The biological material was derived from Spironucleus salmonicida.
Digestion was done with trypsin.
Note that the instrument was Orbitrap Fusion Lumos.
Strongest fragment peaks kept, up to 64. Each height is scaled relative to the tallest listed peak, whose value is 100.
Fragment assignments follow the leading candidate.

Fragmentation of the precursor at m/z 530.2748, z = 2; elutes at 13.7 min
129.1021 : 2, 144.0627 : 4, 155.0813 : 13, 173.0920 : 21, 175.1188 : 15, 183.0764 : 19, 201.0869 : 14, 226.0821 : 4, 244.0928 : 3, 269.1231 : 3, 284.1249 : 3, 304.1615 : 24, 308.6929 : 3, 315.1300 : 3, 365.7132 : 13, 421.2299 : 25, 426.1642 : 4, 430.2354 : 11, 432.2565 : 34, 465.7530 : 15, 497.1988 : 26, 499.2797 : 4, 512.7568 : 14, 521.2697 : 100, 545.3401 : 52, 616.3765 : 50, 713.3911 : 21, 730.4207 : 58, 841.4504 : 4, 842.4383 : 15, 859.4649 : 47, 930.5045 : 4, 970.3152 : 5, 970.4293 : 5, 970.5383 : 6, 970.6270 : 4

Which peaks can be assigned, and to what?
[(175.1188, "y1 +R"), (304.1615, "y2 +E"), (432.2565, "y3 +K"), (545.3401, "y4 +L"), (616.3765, "y5 +A"), (308.6929, "y5++"), (730.4207, "y6 +N"), (365.7132, "y6++"), (859.4649, "y7 +E"), (430.2354, "y7++"), (930.5045, "y8 +A"), (465.7530, "y8++"), (201.0869, "b2 +EA"), (713.3911, "y6-NH3"), (841.4504, "y7-H2O"), (842.4383, "y7-NH3"), (421.2299, "y7-H2O++"), (183.0764, "b2-H2O"), (426.1642, "b4-H2O"), (497.1988, "b5-H2O"), (173.0920, "a2"), (521.2697, "precursor-H2O++"), (226.0821, "int(EN-H2O)"), (244.0928, "int(EN)"), (315.1300, "int(AEN)")]

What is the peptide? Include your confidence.
EAENALKER [99%]

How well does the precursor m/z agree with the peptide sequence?
The calculated m/z comes out at 530.2751, for an error of -0.6 ppm.